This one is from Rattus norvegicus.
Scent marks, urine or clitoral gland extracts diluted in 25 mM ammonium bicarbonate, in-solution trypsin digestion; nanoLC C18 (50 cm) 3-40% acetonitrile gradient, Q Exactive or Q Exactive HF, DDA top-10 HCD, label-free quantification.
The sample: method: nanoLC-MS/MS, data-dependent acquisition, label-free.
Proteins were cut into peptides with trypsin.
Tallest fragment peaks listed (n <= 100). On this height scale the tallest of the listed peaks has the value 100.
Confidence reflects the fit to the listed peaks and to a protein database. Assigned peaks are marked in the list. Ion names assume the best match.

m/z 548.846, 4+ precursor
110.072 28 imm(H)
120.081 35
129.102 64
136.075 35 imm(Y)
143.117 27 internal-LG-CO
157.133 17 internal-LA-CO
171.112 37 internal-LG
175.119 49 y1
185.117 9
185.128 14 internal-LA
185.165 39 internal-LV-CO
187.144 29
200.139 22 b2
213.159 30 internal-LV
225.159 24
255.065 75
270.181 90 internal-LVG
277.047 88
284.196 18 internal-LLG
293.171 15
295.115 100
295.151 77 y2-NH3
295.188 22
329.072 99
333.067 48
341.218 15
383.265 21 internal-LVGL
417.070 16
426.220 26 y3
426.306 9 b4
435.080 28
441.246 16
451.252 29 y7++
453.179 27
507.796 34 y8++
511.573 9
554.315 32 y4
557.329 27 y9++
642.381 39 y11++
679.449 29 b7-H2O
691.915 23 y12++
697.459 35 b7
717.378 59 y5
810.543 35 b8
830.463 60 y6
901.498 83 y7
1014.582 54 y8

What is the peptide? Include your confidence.
1. AKLLGLTLVGLVLALYKNHR (99%)

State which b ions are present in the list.
b2, b4, b7 and b8.

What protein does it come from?
Serum paraoxonase/arylesterase 1 (Pon1, P55159), residues 2 to 21.